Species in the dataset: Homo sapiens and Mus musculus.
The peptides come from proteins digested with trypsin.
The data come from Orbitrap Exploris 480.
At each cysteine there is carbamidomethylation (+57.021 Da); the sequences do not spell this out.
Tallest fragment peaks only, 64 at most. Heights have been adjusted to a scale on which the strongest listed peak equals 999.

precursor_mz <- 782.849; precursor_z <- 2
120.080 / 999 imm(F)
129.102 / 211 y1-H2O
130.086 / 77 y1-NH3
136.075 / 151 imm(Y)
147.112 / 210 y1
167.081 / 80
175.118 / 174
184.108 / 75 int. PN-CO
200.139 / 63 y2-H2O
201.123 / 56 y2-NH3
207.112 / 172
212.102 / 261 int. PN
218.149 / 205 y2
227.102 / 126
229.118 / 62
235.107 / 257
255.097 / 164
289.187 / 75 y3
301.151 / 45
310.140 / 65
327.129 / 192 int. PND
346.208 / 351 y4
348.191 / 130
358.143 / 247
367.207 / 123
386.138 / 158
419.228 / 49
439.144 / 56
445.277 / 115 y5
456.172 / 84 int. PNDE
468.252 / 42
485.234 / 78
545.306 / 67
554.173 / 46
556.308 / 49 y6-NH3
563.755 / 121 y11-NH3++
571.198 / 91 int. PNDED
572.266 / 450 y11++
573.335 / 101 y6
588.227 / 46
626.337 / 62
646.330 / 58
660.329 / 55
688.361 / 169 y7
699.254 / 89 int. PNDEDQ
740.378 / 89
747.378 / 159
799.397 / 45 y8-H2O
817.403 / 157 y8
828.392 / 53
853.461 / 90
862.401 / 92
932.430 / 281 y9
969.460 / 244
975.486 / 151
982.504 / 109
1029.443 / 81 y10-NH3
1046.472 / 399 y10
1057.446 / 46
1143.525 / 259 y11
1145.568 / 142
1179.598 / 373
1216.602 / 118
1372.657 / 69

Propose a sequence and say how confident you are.
[Gln->pyro-Glu]-QYFPNDEDQVGAAK (prob. 0.99)